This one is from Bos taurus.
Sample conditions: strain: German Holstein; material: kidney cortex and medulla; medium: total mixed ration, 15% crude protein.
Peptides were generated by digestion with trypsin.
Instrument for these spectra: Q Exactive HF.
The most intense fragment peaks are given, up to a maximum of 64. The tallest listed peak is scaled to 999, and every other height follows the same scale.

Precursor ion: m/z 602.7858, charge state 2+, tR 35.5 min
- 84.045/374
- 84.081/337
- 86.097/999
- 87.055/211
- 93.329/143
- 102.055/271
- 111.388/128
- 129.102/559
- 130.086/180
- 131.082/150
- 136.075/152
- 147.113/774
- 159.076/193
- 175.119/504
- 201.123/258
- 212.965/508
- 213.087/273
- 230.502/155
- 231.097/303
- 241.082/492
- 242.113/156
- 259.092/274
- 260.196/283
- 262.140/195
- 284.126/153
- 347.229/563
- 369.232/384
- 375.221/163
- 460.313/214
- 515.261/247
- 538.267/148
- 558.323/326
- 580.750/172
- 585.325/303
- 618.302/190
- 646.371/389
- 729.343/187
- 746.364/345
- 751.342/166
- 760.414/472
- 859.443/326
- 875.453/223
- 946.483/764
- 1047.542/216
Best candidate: EEADNGEISLK, probability 99%
Mods: none; Calculated monoisotopic mass: 1203.5619 Da; Mass error: -4.0 ppm; Cleavages seen: 9 of 10; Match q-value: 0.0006; Protein's organism: Bos taurus; Observed mass: 1203.557 Da
Peak annotations:
- 84.045/374 [imm. E-H2O]
- 84.081/337 [imm. K-NH3]
- 86.097/999 [imm. L/I]
- 87.055/211 [imm. N]
- 93.329/143 [unknown]
- 102.055/271 [a1]
- 111.388/128 [unknown]
- 129.102/559 [y1-H2O]
- 130.086/180 [y1-NH3]
- 131.082/150 [unknown]
- 136.075/152 [unknown]
- 147.113/774 [y1]
- 159.076/193 [unknown]
- 175.119/504 [unknown]
- 201.123/258 [IS internal]
- 212.965/508 [unknown]
- 213.087/273 [unknown]
- 230.502/155 [unknown]
- 231.097/303 [a2]
- 241.082/492 [b2-H2O]
- 242.113/156 [unknown]
- 259.092/274 [b2]
- 260.196/283 [y2]
- 262.140/195 [unknown]
- 284.126/153 [unknown]
- 347.229/563 [y3]
- 369.232/384 [unknown]
- 375.221/163 [unknown]
- 460.313/214 [y4]
- 515.261/247 [unknown]
- 538.267/148 [y10++]
- 558.323/326 [unknown]
- 580.750/172 [unknown]
- 585.325/303 [unknown]
- 618.302/190 [unknown]
- 646.371/389 [y6]
- 729.343/187 [unknown]
- 746.364/345 [unknown]
- 751.342/166 [unknown]
- 760.414/472 [y7]
- 859.443/326 [unknown]
- 875.453/223 [y8]
- 946.483/764 [y9]
- 1047.542/216 [unknown]